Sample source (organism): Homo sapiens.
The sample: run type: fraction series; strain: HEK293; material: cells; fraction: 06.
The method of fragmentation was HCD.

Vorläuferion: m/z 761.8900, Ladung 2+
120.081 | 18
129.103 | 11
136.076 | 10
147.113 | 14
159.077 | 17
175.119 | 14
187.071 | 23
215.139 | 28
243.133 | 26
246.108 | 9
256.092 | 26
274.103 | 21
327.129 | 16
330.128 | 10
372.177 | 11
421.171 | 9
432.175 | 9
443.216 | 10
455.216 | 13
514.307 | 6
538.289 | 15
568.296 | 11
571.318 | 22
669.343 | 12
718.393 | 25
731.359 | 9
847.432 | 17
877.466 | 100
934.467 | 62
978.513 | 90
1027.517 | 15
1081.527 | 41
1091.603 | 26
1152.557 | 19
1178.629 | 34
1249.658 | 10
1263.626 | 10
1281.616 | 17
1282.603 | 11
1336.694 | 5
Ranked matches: {"GESASITPLEDLYK": "near certain, 99%"}
Modified residues: none
Monoisotopic mass: 1521.7563 Da
Precursor mass error: +6.0 ppm
Intensity explained: 61%
Bonds covered: 8 of 13
Organism: Homo sapiens
Order not fixed by the main ion series: G1-E2, P8-E10, D11-Y13
Ion assignments:
120.081 | 18 <unassigned>
129.103 | 11 <y1-H2O>
136.076 | 10 <imm. Y>
147.113 | 14 <y1>
159.077 | 17 <a2>
175.119 | 14 <unassigned>
187.071 | 23 <b2>
215.139 | 28 <internal IT>
243.133 | 26 <internal LE>
246.108 | 9 <a3>
256.092 | 26 <b3-H2O>
274.103 | 21 <b3>
327.129 | 16 <b4-H2O>
330.128 | 10 <unassigned>
372.177 | 11 <unassigned>
421.171 | 9 <unassigned>
432.175 | 9 <b5>
443.216 | 10 <unassigned>
455.216 | 13 <internal PLED>
514.307 | 6 <unassigned>
538.289 | 15 <y4>
568.296 | 11 <internal PLEDL>
571.318 | 22 <unassigned>
669.343 | 12 <unassigned>
718.393 | 25 <unassigned>
731.359 | 9 <internal PLEDLY>
847.432 | 17 <unassigned>
877.466 | 100 <y7>
934.467 | 62 <unassigned>
978.513 | 90 <y8>
1027.517 | 15 <unassigned>
1081.527 | 41 <unassigned>
1091.603 | 26 <y9>
1152.557 | 19 <unassigned>
1178.629 | 34 <y10>
1249.658 | 10 <y11>
1263.626 | 10 <unassigned>
1281.616 | 17 <unassigned>
1282.603 | 11 <unassigned>
1336.694 | 5 <y12>